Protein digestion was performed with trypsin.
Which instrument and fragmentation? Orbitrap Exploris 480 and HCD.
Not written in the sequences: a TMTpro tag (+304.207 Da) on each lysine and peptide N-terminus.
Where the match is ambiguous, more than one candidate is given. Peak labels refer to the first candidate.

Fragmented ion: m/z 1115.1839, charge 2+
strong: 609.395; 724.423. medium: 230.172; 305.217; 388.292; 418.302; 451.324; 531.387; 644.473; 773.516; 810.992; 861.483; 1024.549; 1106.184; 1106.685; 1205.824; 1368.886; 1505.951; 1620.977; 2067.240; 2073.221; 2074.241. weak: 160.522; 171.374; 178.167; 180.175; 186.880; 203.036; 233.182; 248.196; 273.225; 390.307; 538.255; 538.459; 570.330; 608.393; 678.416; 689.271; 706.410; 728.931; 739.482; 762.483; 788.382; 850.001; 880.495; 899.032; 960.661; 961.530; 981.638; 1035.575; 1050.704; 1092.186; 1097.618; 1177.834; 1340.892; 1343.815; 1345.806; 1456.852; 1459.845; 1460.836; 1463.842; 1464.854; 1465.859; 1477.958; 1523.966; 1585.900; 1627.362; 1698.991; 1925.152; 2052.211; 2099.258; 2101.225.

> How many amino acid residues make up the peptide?
Peptide length = 11 residues.

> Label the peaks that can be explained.
  451.32 y1 +K
  609.40 y3 +GT
  724.42 y4 +D
  861.48 y5 +H
  1024.55 y6 +Y
  1456.85 y7 +K
  728.93 y7 2+
  1585.90 y8 +E
  1698.99 y9 +L
  850.00 y9 2+
  418.30 b1 +L
  531.39 b2 +I
  644.47 b3 +L
  773.52 b4 +E
  1205.82 b5 +K
  1368.89 b6 +Y
  1505.95 b7 +H
  1620.98 b8 +D
  810.99 b8 2+
  706.41 y4-H2O
  390.31 a1
  1177.83 a5
  1340.89 a6
  1477.96 a7
  1106.18 precursor-H2O 2+
  305.22 tag ion
  1106.69 precursor-H2O 2+ iso1

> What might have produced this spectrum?
LILEKYHDGTK (high)

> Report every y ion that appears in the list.
y1, y3, y4, y5, y6, y7, y8 and y9.

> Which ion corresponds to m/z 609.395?
The ion y3 gives the peak at m/z 609.395; it corresponds to the last 3 residues (GTK), charge 1+.

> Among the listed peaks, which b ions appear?
b1, b2, b3, b4, b5, b6, b7 and b8.